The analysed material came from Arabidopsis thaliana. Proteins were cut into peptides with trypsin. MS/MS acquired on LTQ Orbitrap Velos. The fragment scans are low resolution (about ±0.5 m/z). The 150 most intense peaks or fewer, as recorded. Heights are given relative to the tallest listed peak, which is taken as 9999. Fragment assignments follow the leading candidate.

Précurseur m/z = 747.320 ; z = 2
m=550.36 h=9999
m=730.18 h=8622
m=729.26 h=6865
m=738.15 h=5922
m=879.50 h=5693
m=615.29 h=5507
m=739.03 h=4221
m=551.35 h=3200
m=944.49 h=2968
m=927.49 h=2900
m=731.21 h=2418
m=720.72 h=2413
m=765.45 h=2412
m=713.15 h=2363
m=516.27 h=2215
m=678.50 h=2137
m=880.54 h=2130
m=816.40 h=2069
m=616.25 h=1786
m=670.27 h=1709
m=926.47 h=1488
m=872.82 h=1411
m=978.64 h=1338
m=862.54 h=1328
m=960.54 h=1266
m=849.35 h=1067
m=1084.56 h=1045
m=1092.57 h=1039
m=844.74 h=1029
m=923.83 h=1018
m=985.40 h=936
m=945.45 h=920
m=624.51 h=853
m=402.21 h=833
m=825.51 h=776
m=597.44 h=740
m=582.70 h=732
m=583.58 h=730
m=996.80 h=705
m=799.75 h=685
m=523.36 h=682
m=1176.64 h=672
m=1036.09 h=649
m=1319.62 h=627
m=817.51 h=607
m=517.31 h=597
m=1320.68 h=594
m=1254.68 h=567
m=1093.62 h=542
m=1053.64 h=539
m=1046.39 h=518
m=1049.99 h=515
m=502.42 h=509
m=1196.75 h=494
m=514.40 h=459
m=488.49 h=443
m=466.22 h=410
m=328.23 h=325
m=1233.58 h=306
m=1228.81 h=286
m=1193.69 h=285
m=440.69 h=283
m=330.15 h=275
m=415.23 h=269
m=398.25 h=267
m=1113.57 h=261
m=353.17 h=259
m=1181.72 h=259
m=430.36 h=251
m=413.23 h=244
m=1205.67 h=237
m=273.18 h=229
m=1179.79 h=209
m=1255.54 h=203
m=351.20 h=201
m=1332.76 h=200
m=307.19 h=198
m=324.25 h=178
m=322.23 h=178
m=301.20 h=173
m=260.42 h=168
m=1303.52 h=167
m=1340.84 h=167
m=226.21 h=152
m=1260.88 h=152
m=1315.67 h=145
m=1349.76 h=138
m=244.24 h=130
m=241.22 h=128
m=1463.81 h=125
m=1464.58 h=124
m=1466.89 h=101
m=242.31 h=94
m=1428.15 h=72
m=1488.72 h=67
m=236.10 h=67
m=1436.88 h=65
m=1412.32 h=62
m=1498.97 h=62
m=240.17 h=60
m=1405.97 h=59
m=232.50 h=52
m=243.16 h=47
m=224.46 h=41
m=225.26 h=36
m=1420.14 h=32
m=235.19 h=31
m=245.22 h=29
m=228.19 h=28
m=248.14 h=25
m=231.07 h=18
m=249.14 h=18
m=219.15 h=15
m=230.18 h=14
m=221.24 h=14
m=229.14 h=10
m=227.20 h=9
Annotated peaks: 273.18 [b2] | 402.21 [b3] | 516.27 [b4] | 517.31 [b4 13C] | 550.36 [y4] | 551.35 [y4 13C] | 597.44 [b5-H2O] | 615.29 [b5] | 616.25 [b5 13C] | 678.50 [y5] | 729.26 [b6] | 738.15 [parent-H2O 2+] | 765.45 [y6] | 816.40 [b7] | 817.51 [b7 13C] | 862.54 [y7-NH3] | 879.50 [y7] | 880.54 [y7 13C] | 926.47 [b8-H2O] | 927.49 [b8-NH3] | 944.49 [b8] | 945.45 [b8 13C] | 960.54 [y8-H2O] | 978.64 [y8] | 1092.57 [y9] | 1093.62 [y9 13C]
Sequence: [Acetyl]-DDENVNSQPFMR, very likely
Modifications: acetylation on the N-terminus | Elemental formula: C61H92N18O24S | Share of listed intensity explained: 58% | Bond coverage: 7 of 11